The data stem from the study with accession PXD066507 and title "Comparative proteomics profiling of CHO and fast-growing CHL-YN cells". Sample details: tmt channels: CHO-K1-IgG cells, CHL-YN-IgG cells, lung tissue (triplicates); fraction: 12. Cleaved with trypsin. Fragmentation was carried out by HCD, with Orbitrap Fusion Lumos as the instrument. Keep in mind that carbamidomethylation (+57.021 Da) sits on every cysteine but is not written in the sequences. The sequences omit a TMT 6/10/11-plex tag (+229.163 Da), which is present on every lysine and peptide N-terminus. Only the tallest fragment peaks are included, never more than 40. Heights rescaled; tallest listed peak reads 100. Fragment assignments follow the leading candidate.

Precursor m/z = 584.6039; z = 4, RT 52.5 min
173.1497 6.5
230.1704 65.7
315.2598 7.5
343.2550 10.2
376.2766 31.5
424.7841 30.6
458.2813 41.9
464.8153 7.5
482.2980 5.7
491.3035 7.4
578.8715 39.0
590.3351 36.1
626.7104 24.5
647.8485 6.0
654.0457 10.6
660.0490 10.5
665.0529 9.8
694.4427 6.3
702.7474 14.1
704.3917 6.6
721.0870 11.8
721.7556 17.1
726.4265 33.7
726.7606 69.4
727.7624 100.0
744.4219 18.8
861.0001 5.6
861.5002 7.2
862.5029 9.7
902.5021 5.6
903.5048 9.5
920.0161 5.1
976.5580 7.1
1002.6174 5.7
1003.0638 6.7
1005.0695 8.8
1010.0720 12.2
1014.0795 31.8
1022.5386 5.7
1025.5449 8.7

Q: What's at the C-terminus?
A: K, lysine.

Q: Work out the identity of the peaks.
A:
y1 +K	376.2766
y2 +D	491.3035
y3++ +K	424.7841
y4++ +D	482.2980
y6++ +SE	590.3351
y7++ +D	647.8485
y8++ +L	704.3917
y10+++ +IK	626.7104
y11+++ +D	665.0529
b1 +L	343.2550
b2 +D	458.2813
b4++ +IK	464.8153
b6++ +LD	578.8715
b9++ +SED	744.4219
b11+++ +KD	654.0457
a1	315.2598
cleaved tag	230.1704

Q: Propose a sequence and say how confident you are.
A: LDIKLDSEDKDK [confident, 99%]